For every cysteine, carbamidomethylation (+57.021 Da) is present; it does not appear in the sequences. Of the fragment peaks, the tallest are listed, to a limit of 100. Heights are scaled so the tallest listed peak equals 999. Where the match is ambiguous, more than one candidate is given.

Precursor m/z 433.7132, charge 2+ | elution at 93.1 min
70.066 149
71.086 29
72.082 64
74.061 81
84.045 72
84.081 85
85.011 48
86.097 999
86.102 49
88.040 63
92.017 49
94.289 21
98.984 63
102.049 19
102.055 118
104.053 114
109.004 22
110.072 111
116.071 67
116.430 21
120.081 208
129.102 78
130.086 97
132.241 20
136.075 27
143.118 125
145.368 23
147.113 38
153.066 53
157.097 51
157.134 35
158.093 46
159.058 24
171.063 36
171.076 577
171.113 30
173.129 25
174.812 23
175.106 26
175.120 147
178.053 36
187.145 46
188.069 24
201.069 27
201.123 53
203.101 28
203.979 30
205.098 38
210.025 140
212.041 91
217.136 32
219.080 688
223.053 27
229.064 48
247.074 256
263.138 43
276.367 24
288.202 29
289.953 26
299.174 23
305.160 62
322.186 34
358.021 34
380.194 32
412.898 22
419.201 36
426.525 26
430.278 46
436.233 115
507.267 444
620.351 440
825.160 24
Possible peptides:
1. DMLANFR (0.99)
Modifications: none; Chemical formula: C37H59N11O11S; Precursor error: +0.3 ppm; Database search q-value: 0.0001; From protein: Desmoplakin (DSP, P15924); Residues: 728-734; Species: Homo sapiens; Observed mass: 865.412 Da; Residues whose order the peaks leave open: D1-M2
Fragment annotation: 86.097 is L/I immonium, 88.040 is a1, 104.053 is M immonium, 120.081 is F immonium, 158.093 is y1-NH3, 175.120 is y1, 219.080 is a2, 229.064 is b2-H2O, 247.074 is b2, 299.174 is internal LAN, 305.160 is y2-NH3, 322.186 is y2, 419.201 is y3-NH3, 436.233 is y3, 507.267 is y4, 620.351 is y5

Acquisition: The sample is from Homo sapiens. The sample: material: reconstructed human epidermis; treatment: phthalic anhydride (13C). Digestion: trypsin. Note that the instrument was Q Exactive HF.